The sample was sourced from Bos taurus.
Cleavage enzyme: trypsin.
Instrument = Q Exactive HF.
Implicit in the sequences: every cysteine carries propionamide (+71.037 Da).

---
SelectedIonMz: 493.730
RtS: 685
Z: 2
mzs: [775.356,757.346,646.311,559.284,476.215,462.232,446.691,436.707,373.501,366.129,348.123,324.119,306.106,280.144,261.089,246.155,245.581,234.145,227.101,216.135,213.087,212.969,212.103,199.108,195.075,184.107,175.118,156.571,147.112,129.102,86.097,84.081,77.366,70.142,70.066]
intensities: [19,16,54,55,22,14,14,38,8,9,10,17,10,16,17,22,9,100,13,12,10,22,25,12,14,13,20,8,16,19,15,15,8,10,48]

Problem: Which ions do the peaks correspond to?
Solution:
mz,ion
175.118,y1 +R
246.155,y2 +A
462.232,y4 +SE
559.284,y5 +P
280.144,y5²⁺
646.311,y6 +S
775.356,y7 +E
436.707,y8²⁺ +P
212.103,b2 +NP
757.346,y7-H2O
195.075,b2-NH3
324.119,b3-NH3
184.107,a2
199.108,int. PE-CO
227.101,int. PE
70.066,imm(P)

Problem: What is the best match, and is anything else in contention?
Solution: NPESPSEAR, confident, 99%

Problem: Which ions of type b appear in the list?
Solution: b2.

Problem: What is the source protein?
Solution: Small ribosomal subunit protein uS15m (MRPS15, P82913), residues 240 to 248.